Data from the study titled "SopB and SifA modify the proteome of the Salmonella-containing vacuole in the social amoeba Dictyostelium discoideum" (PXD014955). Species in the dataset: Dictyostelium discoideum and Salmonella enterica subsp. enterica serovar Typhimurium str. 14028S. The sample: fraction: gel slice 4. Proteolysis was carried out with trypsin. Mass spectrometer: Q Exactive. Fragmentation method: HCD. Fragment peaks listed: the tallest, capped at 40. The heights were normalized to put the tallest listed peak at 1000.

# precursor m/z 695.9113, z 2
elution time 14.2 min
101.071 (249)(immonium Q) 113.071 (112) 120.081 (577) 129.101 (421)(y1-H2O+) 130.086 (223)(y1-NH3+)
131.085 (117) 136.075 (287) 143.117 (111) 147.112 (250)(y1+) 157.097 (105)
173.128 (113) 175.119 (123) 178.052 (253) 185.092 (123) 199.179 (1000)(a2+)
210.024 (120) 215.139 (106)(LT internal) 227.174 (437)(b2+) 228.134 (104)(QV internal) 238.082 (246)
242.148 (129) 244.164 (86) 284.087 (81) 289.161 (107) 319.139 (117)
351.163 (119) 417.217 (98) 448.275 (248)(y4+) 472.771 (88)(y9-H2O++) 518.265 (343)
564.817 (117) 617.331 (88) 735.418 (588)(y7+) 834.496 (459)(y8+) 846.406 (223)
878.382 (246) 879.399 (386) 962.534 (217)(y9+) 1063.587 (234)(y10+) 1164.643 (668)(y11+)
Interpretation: ILTTQVSSITSLK
Est. probability: 0.99
Mods: none | Precursor mass error: +0.1 ppm | Intensity explained: 54% | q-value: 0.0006 | Protein's organism: Dictyostelium discoideum | Precursor neutral mass: 1389.808 Da | Residues the ladder does not order: S7-I9, T10-L12